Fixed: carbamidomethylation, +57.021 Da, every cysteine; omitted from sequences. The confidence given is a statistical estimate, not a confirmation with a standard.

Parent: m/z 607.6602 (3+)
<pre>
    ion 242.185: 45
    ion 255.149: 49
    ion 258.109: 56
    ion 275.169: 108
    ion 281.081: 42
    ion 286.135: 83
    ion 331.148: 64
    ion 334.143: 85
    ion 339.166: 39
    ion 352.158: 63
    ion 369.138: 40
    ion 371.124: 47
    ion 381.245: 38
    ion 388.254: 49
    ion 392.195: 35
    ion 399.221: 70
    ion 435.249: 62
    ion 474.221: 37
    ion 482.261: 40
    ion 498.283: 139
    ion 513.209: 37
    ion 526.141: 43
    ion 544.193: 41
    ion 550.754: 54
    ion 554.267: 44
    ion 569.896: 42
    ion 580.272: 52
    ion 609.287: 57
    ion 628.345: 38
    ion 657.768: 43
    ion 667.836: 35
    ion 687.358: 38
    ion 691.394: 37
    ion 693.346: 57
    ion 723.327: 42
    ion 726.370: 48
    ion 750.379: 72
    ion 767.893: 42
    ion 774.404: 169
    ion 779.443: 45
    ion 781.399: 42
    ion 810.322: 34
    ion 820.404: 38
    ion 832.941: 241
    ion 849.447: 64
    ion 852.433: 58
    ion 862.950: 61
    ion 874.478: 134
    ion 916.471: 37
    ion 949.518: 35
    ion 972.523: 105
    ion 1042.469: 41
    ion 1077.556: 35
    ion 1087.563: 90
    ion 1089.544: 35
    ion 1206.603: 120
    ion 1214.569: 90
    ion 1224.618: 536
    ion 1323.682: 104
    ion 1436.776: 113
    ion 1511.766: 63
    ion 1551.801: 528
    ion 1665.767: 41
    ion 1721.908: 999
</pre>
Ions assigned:
242.185 a3
258.109 int(EQ)
275.169 y2
352.158 int(VHD)
388.254 y3
399.221 int(GIDL)
498.283 b5
767.893 y13-NH3^2
774.404 y6
832.941 y14^2
849.447 b8
972.523 y8
1087.563 y9
1206.603 y10-H2O
1224.618 y10
1323.682 y11
1436.776 y12
1551.801 y13
1721.908 y15
Rank 1: VGIDLVHDVVEQELQK
P(correct): 99%
Share of listed intensity explained: 62% | Bonds covered: 11 of 15 | Species: Mus musculus | Order not shown by the fragments: E11-E13, Q15-K16

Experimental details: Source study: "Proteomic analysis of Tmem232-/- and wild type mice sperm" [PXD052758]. The sample was taken from Mus musculus. Proteins were cut into peptides with trypsin. Which instrument? timsTOF Pro. Fragment m/z values are singly charged equivalents where a charge could be assigned, and as recorded otherwise.